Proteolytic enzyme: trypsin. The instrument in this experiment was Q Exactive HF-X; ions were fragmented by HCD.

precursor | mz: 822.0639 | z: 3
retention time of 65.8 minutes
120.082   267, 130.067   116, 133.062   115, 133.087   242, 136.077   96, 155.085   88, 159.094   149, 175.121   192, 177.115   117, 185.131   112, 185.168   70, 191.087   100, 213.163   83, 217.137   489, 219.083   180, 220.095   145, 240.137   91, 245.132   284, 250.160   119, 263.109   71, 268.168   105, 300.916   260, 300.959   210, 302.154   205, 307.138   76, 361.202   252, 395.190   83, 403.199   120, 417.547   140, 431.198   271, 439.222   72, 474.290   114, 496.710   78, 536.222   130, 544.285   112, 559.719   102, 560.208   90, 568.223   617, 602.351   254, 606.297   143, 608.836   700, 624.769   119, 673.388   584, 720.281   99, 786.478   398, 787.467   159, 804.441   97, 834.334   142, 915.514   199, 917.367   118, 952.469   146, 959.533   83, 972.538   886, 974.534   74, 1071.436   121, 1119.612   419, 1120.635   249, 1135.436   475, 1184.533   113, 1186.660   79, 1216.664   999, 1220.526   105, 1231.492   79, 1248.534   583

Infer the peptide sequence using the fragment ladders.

A precursor at m/z 822.0639 with charge 3+ means a neutral mass of 2463.170 Da.

The y series is read from the C-terminus and starts from water plus a proton (19.018):
y1 175.121: +156.103 = R
y2 361.202: +186.081 = W
y3 474.290: +113.088 = L/I
y4 602.351: +128.061 = Q
y5 673.388: +71.037 = A
y6 786.478: +113.090 = L/I
y7 915.514: +129.036 = E
y8 972.538: +57.024 = G
y9 1119.612: +147.074 = F
y10 1216.664: +97.052 = P
From the final y ion to the whole peptide (MH+): 1247.51 = a stretch that the mass alone does not identify

Reading from the N-terminal end, the b series starts at a proton (1.007):
b2 219.083: +218.076 = possibly A + M(+15.99), or M + S (order not shown)
b ion 720.281: +501.198 = a stretch that the mass alone does not identify
b ion 834.334: +114.053 = N
b ion 1135.436: +301.102 = possibly D + W (order not shown)
b ion 1248.534: +113.098 = L/I

Combined: {218.076}{501.198}N{301.102}LPFGELAQLWR. These steps give only the mass of each gap. Leu and Ile weigh the same, so both are written L.

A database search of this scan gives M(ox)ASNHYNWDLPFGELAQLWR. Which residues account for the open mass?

218.076 = M(ox)A (calculated 218.073)
501.198 = SNHY (calculated 501.197)
301.102 = WD (calculated 301.106)
Total: 2463.143 Da calculated, 2463.170 Da from the precursor.

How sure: 0.99
Ion assignments: y1 = 175.121, y2 = 361.202, y3 = 474.290, y4 = 602.351, y5 = 673.388, y6 = 786.478, y7 = 915.514, y8 = 972.538, y9 = 1119.612, y10 = 1216.664, y10(2+) = 608.836, b2 = 219.083, b6 = 720.281, b7 = 834.334, b9 = 1135.436, b9(2+) = 568.223, b10 = 1248.534, b10(2+) = 624.769, b2-64 = 155.085, b9-64 = 1071.436, b9-17(2+) = 559.719, b10-64 = 1184.533, b10-17 = 1231.492, a2 = 191.087, a10 = 1220.526, internal-LA = 185.131, internal-PF-28 = 217.137, internal-PF = 245.132, internal-PFG = 302.154, internal-PFGE = 431.198, internal-PFGEL = 544.285, immonium F = 120.082, immonium Y = 136.077, immonium W = 159.094